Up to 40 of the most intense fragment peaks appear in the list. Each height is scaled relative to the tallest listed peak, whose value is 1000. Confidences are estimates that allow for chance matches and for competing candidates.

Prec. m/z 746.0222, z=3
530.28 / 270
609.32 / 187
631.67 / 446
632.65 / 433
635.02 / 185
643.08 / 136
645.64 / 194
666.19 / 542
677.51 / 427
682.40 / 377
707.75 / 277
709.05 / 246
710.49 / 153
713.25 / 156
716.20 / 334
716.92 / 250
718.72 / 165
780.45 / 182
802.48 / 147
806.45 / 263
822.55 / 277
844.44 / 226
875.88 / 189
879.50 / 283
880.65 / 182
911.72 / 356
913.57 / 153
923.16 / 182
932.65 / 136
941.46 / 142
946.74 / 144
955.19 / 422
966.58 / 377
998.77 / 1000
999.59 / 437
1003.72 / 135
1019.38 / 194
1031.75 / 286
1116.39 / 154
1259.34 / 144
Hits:
1. (+27.99)-IVSSAM(+15.99)EPDREYHFGQAVR	fairly high
Modifications: formylation on the N-terminus and oxidation on M6
Molecular formula: C96H146N28O32S
Bond coverage: 9 of 18
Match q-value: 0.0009
Taxon: Homo sapiens
Observed mass: 2235.045 Da
Ions assigned: 530.28 [y5] | 631.67 [y10++ or b16+++] | 666.19 [y17+++] | 677.51 [y6] | 780.45 [b13++] | 802.48 [y13++] | 875.88 [y14++] | 911.72 [y15++] | 946.74 [b16++] | 955.19 [y16++] | 998.77 [y17++] | 1031.75 [b18++]

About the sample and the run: The sample comes from Homo sapiens. The sample: material: blood plasma, immunodepleted of 14 abundant proteins. The protease here was trypsin. The fragmentation method was CID, and the measurements were made on LTQ Orbitrap Elite. Fragment m/z values are accurate only to about 0.5.